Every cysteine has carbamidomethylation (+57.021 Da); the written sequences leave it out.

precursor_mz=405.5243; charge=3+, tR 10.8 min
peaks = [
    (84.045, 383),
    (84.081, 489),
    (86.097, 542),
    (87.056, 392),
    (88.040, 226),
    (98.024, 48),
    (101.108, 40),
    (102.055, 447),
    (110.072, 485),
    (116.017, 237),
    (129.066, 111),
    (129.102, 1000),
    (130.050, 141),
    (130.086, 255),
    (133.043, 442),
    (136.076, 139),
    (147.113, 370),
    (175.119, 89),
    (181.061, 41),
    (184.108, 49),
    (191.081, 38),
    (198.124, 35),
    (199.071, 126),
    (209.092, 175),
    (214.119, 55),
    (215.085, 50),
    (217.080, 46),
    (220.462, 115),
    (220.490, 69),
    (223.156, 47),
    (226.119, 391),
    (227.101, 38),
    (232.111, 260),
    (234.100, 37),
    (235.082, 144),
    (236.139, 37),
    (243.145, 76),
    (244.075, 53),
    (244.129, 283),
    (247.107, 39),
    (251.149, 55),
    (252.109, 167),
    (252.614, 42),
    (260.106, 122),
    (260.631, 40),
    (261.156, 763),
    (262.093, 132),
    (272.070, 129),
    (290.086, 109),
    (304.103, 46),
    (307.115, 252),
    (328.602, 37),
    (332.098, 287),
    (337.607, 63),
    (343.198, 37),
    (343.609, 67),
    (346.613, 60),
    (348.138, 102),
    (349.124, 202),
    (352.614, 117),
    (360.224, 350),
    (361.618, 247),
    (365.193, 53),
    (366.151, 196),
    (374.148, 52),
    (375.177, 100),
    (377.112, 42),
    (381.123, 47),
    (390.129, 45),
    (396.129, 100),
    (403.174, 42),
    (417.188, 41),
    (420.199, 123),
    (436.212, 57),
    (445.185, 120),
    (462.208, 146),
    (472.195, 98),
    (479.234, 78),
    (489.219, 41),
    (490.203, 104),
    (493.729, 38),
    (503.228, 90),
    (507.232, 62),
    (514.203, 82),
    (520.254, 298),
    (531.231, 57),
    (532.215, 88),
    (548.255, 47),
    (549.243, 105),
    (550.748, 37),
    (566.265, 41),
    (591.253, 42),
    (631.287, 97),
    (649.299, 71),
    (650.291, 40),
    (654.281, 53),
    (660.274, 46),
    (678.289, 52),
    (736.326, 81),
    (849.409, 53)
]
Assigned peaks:
147.113,y1 +K
261.156,y2 +N
360.224,y3 +V
520.254,y4 +C
260.631,y4 2+
649.299,y5 +E
736.326,y6 +S
849.409,y7 +L
366.151,b3 +NNH
479.234,b4 +L
566.265,b5 +S
129.102,y1-H2O
130.086,y1-NH3
243.145,y2-H2O
244.129,y2-NH3
343.198,y3-NH3
503.228,y4-NH3
631.287,y5-H2O
348.138,b3-H2O
349.124,b3-NH3
462.208,b4-NH3
548.255,b5-H2O
549.243,b5-NH3
678.289,b6-NH3
87.056,a1
365.193,NHL internal
374.148,CVN internal
377.112,SEC internal
84.045,E-H2O immonium
84.081,K-NH3 immonium
86.097,L/I immonium
101.108,K immonium
102.055,E immonium
110.072,H immonium
133.043,C(cam) immonium
Plausible peptides: {"NNHLSECVNK": "80%", "NHNLSECVNK": "15%"}
Two adjacent residues could be the other way round.

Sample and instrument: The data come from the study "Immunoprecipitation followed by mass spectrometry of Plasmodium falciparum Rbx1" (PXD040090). organism=Plasmodium falciparum 3D7. Interaction partners of the Plasmodium falciparum RING-box protein Rbx1 were identified by Myc-Trap immunoprecipitation from parasites episomally expressing myc-tagged PfRbx1. Wild type D10 parasites processed the same way served as the control, with three experiments each. Sample conditions: genotype: episomal PfRbx1-myc expression; treatment: Myc-Trap immunoprecipitation; extract: anti-Myc immunoprecipitate eluate. Digestion was done with trypsin. The instrument was Q Exactive HF, and the fragmentation method was HCD.